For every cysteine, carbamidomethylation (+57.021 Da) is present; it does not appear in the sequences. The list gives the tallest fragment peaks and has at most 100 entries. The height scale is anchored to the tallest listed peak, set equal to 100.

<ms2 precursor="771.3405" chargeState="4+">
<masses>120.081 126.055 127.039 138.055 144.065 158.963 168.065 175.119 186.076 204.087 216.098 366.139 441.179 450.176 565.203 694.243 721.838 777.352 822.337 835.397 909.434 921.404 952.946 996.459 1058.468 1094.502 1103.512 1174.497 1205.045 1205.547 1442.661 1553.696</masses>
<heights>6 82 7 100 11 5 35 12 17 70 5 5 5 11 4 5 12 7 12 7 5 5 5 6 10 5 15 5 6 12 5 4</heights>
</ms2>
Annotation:
m/z 120.081: immonium F
m/z 138.055: oxonium HexNAc fragment
m/z 144.065: oxonium HexNAc fragment
m/z 168.065: oxonium HexNAc-2H2O
m/z 175.119: y1
m/z 186.076: oxonium HexNAc-H2O
m/z 204.087: oxonium HexNAc
m/z 216.098: b2
m/z 366.139: oxonium HexHexNAc
m/z 450.176: y3
m/z 565.203: y4
m/z 694.243: y5
m/z 721.838: y12^2
m/z 777.352: y13-NH3^2
m/z 822.337: y6
m/z 835.397: y14^2
m/z 921.404: y7
m/z 1058.468: y8
m/z 1103.512: Y0^2
m/z 1205.045: Y1^2
m/z 1205.547: Y1^2 M+1
m/z 1442.661: y12
m/z 1553.696: y13-NH3
Candidate: TNSSFVQGLVDHVKEDCDR plus an N-glycan near 876 Da; its composition is open
Probability: 0.90
Measured neutral mass: 3081.333 Da

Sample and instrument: Source organism: Rattus norvegicus. Experimental condition: method: nanoLC-MS/MS, data-dependent acquisition, label-free. The protease used was trypsin.